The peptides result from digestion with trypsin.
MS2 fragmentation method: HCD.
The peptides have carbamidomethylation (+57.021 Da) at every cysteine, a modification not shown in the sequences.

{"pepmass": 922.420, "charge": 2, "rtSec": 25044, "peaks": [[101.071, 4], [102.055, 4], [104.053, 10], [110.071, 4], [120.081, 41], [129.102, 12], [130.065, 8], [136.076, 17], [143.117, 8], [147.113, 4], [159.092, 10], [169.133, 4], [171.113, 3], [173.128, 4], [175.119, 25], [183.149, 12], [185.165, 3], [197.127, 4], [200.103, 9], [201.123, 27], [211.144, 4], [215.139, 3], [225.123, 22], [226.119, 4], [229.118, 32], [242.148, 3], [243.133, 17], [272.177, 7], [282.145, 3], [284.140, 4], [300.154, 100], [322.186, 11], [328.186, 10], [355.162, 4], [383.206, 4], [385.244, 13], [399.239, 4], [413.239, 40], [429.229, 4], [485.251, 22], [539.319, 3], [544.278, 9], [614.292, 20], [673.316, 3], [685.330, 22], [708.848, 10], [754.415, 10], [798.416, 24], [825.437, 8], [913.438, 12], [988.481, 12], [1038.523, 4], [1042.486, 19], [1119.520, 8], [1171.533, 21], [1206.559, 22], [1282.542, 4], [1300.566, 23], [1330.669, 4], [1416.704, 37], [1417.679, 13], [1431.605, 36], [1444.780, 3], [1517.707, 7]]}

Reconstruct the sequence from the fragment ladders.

In neutral form, the 2+ precursor at m/z 922.420 has a mass of 1842.825 Da.

y-ion ladder, read starting at the C-terminus, from H2O plus a proton (19.018):
y1 175.119: +156.101 = R
y2 322.186: +147.067 = F
y3 485.251: +163.065 = Y
y4 614.292: +129.041 = E
y5 685.330: +71.038 = A
y6 798.416: +113.086 = L/I
y7 913.438: +115.022 = D
y8 1042.486: +129.048 = E
y9 1171.533: +129.047 = E
y10 1300.566: +129.033 = E
y11 1431.605: +131.039 = M
Remaining mass between the last y ion and MH+: 412.23 = a stretch that the mass alone does not identify

With a proton (1.007) as the starting point, the b ladder from the N-terminus reads:
b2 243.133: +242.126 = perhaps E + L/I, or K + N (order unknown)
b3 300.154: +57.021 = G
b4 413.239: +113.085 = L/I
b5 544.278: +131.039 = M
b6 673.316: +129.038 = E

Sequence with mass gaps: <gap 242.126>GLMEEEDLAEYFR. Read L as L or I.

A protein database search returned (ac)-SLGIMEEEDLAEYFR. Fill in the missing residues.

(ac)-SL weighs 242.127, for the gap of 242.126.
The whole peptide comes to 1842.835 Da, against 1842.825 measured.

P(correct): 90%
Labelled peaks:
* 102.055 = a1+
* 104.053 = imm(M)
* 120.081 = imm(F)
* 136.076 = imm(Y)
* 143.117 = internal LG-CO
* 171.113 = internal LG
* 175.119 = y1+
* 215.139 = a2+
* 225.123 = b2-H2O+
* 243.133 = b2+
* 282.145 = b3-H2O+
* 300.154 = b3+
* 322.186 = y2+
* 385.244 = a4+
* 413.239 = b4+
* 485.251 = y3+
* 544.278 = b5+
* 614.292 = y4+
* 673.316 = b6+
* 685.330 = y5+
* 798.416 = y6+
* 913.438 = y7+
* 1042.486 = y8+
* 1171.533 = y9+
* 1300.566 = y10+
* 1431.605 = y11+
Further peaks fit a co-eluting peptide: VEVTPLSMYNFFIER (2+), giving b2+ 229.118, b3+ 328.186, y7+ 988.481, y8+ 1119.520, y9+ 1206.559